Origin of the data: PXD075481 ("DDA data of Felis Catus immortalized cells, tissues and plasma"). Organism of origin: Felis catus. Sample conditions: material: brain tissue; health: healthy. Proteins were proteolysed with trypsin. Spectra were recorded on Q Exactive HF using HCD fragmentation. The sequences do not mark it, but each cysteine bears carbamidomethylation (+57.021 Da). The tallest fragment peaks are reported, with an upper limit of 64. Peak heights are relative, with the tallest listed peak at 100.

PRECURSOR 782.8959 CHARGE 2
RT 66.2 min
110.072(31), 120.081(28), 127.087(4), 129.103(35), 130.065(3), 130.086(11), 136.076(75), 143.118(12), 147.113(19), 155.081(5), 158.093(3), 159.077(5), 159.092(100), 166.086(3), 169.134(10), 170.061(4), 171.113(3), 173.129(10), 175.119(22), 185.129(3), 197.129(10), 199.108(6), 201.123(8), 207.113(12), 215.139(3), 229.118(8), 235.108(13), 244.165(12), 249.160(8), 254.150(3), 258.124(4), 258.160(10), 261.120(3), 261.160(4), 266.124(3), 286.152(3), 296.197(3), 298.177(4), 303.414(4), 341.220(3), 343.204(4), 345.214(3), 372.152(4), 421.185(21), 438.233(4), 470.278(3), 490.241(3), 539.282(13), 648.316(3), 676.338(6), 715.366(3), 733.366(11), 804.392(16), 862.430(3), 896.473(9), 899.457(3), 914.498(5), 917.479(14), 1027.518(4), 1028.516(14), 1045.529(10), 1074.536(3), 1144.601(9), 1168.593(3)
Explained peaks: 147.113 y1 +K, 438.233 y4 +GSF, 539.282 y5 +T, 676.338 y6 +H, 733.366 y7 +G, 804.392 y8 +A, 917.479 y9 +L, 1045.529 y10 +Q, 1144.601 y11 +V, 235.108 b2 +YA, 421.185 b3 +W, 648.316 b5 +VQ, 129.103 y1-18, 130.086 y1-17, 715.366 y7-18, 899.457 y9-18, 1027.518 y10-18, 1028.516 y10-17, 207.113 a2, 159.077 TG internal, 185.129 LA internal, 258.124 AW internal, 258.160 WV-28 internal, 266.124 AGH internal, 286.152 WV internal, 341.220 VQL internal, 110.072 Imm-H, 120.081 Imm-F, 136.076 Imm-Y, 159.092 Imm-W
Proposed sequence: YAWVQLAGHTGSFK, probability 99%
Mods: none
Calculated mass: 1563.7834 Da
Precursor mass error: -3.9 ppm
Bonds covered: 10 of 13
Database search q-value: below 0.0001
Protein: Kinase (ITPKA, A0ABI7XZU6)
Protein's organism: Felis catus